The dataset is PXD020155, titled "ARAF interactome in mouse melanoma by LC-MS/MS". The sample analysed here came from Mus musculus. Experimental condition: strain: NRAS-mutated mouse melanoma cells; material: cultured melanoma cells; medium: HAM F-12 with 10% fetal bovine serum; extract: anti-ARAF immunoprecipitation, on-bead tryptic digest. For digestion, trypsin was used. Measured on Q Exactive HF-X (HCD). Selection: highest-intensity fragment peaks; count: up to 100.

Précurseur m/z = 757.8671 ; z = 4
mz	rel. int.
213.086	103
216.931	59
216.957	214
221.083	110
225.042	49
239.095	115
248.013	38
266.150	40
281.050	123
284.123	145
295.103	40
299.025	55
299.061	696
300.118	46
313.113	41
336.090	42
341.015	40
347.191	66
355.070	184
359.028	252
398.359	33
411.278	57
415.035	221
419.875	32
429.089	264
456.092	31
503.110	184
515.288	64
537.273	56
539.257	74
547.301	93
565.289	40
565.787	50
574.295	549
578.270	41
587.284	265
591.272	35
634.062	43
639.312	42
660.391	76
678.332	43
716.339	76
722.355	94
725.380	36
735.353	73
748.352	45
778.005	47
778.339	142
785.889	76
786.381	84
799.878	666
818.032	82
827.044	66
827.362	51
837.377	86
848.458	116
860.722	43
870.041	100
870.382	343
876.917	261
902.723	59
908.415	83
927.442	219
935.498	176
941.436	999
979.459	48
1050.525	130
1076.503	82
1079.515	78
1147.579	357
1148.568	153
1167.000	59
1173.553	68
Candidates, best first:
1. ALARDQANEGRESAEPGEPDSSTLSLAEK (confidence 0.90)
Elemental formula: C123H202N38O51
Theoretical neutral mass: 3027.4381 Da
Error: +0.4 ppm
Explained intensity: 39%
Bond coverage: 10 of 28
From protein: Supervillin (Svil, Q8K4L3)
Location: 749-777
Organism: Mus musculus
Precursor neutral mass: 3027.439 Da
Residues the ladder does not order: A1-A14, P16-G17, S22-T23, S25-L26, A27-K29
Fragment matches:
  347.191 y3
  547.301 y5
  660.391 y6
  848.458 y8
  935.498 y9
  1050.525 y10
  1147.579 y11
  574.295 y11^2
  735.353 b14^2
  799.878 b15^2
  876.917 b17^2
  941.436 b18^2
  565.289 y11-18^2
  565.787 y11-17^2
  284.123 int(EPG)
  300.118 int(PDS)